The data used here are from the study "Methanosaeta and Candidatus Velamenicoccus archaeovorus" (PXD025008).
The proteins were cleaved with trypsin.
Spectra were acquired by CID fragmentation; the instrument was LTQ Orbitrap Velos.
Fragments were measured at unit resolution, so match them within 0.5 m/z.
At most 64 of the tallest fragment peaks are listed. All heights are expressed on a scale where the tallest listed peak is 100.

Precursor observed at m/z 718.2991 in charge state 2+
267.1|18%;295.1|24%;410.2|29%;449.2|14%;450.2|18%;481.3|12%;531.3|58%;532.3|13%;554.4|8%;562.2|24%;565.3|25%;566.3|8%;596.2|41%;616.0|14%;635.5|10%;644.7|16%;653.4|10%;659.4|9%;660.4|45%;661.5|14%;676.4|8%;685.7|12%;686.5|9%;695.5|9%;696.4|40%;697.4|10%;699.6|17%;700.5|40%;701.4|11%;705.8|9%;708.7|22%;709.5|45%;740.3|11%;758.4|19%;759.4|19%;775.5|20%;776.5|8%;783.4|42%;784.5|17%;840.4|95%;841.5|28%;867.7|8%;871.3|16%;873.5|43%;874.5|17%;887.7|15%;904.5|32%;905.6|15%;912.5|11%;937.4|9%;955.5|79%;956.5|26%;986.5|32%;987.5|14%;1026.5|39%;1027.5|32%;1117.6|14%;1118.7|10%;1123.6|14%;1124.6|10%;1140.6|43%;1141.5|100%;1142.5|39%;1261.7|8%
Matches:
1. FFDADGSMDFQR (0.99)
Modifications: none
Theoretical neutral mass: 1434.5874 Da
Precursor mass error: -2.6 ppm
Explained intensity: 56%
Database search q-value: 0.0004
Neutral mass: 1434.584 Da
Order not fixed by the main ion series: F10-Q11
Peak annotations:
y3+ 450.2
y4+ 565.3
y5+ 696.4
y6+ 783.4
y7+ 840.4
y8+ 955.5
y9+ 1026.5
y10+ 1141.5
b2+ 295.1
b3+ 410.2
b4+ 481.3
b5+ 596.2
b6+ 653.4
b7+ 740.3
b8+ 871.3
b9+ 986.5
b11+ 1261.7
y8-H2O+ 937.4
precursor-H2O++ 709.5
y4+ isotope 566.3
y5+ isotope 697.4
y6+ isotope 784.5
y7+ isotope 841.5
y8+ isotope 956.5
b9+ isotope 987.5
y9+ isotope 1027.5
y10+ isotope 1142.5